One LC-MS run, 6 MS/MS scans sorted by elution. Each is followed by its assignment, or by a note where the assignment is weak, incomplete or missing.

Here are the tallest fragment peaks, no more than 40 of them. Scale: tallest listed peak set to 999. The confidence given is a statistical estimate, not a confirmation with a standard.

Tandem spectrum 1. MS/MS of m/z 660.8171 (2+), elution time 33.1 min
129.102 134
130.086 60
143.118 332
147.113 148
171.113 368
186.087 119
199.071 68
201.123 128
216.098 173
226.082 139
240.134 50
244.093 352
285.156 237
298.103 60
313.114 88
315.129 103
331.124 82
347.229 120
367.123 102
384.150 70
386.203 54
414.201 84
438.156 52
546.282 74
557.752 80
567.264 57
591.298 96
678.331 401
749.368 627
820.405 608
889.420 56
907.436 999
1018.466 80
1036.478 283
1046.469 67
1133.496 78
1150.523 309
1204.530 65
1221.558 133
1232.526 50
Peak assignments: y1-H2O+ (129.10), y1-NH3+ (130.09), a2+ (143.12), y1+ (147.11), b2+ (171.11), int. AN (186.09), int. SI (201.12), int. NE-CO (216.10), int. NE-H2O (226.08), int. NE (244.09), b3+ (285.16), int. NES-H2O (313.11), int. ANE (315.13), int. NES (331.12), y3+ (347.23), a4+ (386.20), b4+ (414.20), y5+ (591.30), y6+ (678.33), y7+ (749.37), y8+ (820.41), y9-H2O+ (889.42), y9+ (907.44), y10-H2O+ (1018.47), y10+ (1036.48), y11-NH3+ (1133.50), y11+ (1150.52), y12-NH3+ (1204.53), y12+ (1221.56)
Best candidate: VANESAASS(+27.99)ESIK - moderate, 80% or anything else - very low, 20%
Measured neutral mass: 1319.620 Da

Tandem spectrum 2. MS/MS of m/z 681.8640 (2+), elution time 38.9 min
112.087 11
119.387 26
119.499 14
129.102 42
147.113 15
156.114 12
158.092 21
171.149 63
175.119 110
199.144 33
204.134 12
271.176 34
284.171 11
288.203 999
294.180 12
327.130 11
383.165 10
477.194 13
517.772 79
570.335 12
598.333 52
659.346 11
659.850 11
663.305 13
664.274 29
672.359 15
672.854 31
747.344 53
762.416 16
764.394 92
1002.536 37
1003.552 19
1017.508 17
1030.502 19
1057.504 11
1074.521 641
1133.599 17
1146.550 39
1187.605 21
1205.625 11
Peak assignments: imm. R-NH3 (112.09), y1-NH3+ (158.09), a2+ (171.15), y1+ (175.12), b2+ (199.14), y2-NH3+ (271.18), y2+ (288.20), y8++ (517.77), a5+ (570.34), b5+ (598.33), precursor-H2O++ (672.36), precursor-NH3++ (672.85), y6+ (764.39), y8-NH3+ (1017.51), b9-NH3+ (1057.50), b9+ (1074.52), y9-NH3+ (1146.55), b10+ (1187.61)
Best candidate: VVENRPYTDLR selected as M+1 - very high, 99%
Calculated monoisotopic mass: 1360.7099 Da; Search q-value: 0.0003; From protein: PorT (PBR_1109, D8E019); Measured neutral mass: 1361.713 Da (M+1 peak)

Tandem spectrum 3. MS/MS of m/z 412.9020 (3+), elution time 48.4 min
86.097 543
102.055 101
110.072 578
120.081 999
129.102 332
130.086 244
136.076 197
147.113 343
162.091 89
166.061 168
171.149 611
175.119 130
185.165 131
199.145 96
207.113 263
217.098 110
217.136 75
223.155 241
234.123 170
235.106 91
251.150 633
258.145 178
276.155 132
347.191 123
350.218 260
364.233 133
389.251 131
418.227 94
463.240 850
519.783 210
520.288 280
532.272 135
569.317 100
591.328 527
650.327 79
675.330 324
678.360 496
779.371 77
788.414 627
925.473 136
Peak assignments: imm. L/I (86.10), imm. E (102.06), imm. H (110.07), y1-H2O+ (129.10), y1-NH3+ (130.09), y1+ (147.11), a2+ (171.15), b2+ (199.15), int. LH-CO (223.16), int. LH (251.15), y2-H2O+ (258.15), y2+ (276.16), y3+ (347.19), int. VLH (350.22), int. LHL (364.23), y4+ (418.23), y8++ (463.24), y9++ (519.78), y5+ (532.27), y10++ (569.32), y6+ (675.33), y7+ (788.41), y8+ (925.47)
Best candidate: VVLHLE(+14.02)NAAEK - high, 90%
Calculated monoisotopic mass: 1235.6874 Da; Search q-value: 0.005; From protein: Type IV secretion system putative lipoprotein virB7 (PBR_0329, D8DXY0); Measured neutral mass: 1235.684 Da

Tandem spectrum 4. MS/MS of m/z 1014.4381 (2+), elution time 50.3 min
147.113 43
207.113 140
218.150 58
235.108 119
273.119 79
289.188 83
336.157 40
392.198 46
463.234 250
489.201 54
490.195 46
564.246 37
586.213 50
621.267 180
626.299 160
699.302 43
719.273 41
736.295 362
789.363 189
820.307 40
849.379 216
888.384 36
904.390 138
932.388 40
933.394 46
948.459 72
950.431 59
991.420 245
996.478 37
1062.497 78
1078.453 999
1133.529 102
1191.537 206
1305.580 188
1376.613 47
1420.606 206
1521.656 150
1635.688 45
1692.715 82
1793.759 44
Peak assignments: y1+ (147.11), a2+ (207.11), y2+ (218.15), b2+ (235.11), int. TGN (273.12), y3+ (289.19), b3+ (336.16), y4+ (463.23), b5-NH3+ (490.20), y5+ (626.30), y6+ (789.36), b8-NH3+ (820.31), y16-H2O++ (888.38), y7+ (904.39), b9-NH3+ (933.39), b9+ (950.43), y8+ (991.42), y9+ (1078.45), y10+ (1191.54), y11+ (1305.58), y12+ (1420.61), y13+ (1521.66), y14+ (1635.69), y15+ (1692.72), y16+ (1793.76)
Best candidate: AYTGNTDNISSDYYC(+71.04)AAK - moderate, 75% or anything else - very low, 25%
Measured neutral mass: 2026.862 Da

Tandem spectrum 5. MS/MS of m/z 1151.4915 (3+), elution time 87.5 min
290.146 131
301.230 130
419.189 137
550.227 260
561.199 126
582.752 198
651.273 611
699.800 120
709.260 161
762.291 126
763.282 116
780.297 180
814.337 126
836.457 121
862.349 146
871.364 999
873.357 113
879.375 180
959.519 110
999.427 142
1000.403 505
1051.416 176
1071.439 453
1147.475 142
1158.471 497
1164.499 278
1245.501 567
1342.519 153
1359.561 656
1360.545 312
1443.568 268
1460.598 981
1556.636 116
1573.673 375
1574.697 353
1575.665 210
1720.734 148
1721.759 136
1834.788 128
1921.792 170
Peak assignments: y2+ (290.15), y3+ (419.19), y4+ (550.23), b5-NH3+ (561.20), y5+ (651.27), b6+ (709.26), b7-H2O+ (762.29), b7-NH3+ (763.28), b7+ (780.30), y6+ (814.34), b8-NH3+ (862.35), y7+ (871.36), b8+ (879.38), y8+ (1000.40), b10+ (1051.42), y9+ (1071.44), b11-NH3+ (1147.48), y10+ (1158.47), b11+ (1164.50), y11+ (1245.50), y12-NH3+ (1342.52), y12+ (1359.56), y13-NH3+ (1443.57), y13+ (1460.60), y14-NH3+ (1556.64), y14+ (1573.67), y15+ (1720.73), y16+ (1834.79)
Best candidate: TM(+15.99)NTNMAVDGIYAMSNFLTNSSAEGYTMEDR selected as M+2 - moderate, 75% or TMNTNM(+15.99)AVDGIYAMSNFLTNSSAEGYTMEDR selected as M+2 - very low, 20%
The doubt is over which residue is modified.
From protein: Putative RagA protein (PBR_0001, D8DXH1); Measured neutral mass: 3451.453 Da (M+2 peak)

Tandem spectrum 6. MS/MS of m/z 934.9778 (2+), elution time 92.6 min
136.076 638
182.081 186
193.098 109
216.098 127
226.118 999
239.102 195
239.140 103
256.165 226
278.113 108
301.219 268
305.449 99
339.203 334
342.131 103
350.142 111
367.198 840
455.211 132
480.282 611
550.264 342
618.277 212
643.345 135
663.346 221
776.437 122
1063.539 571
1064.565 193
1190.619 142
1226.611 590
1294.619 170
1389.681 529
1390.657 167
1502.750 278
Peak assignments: imm. Y (136.08), int. PQ (226.12), b2+ (239.14), a3+ (339.20), b3+ (367.20), b4+ (480.28), y5+ (550.26), b5+ (643.35), y6+ (663.35), y7+ (776.44), y10+ (1063.54), y11+ (1226.61), y12+ (1389.68), y13+ (1502.75)
Best candidate: (+27.99)-IPQLYYGTEILMNGTK - high, 90%
Calculated monoisotopic mass: 1867.9390 Da; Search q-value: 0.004; From protein: Putative glycosyl hydrolase, family 13 (PBR_0338, D8DXY9); Measured neutral mass: 1867.941 Da

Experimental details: The sample analysed here came from Segatella baroniae B14. The peptides come from proteins digested with trypsin. Run on Q Exactive HF, fragmented with HCD.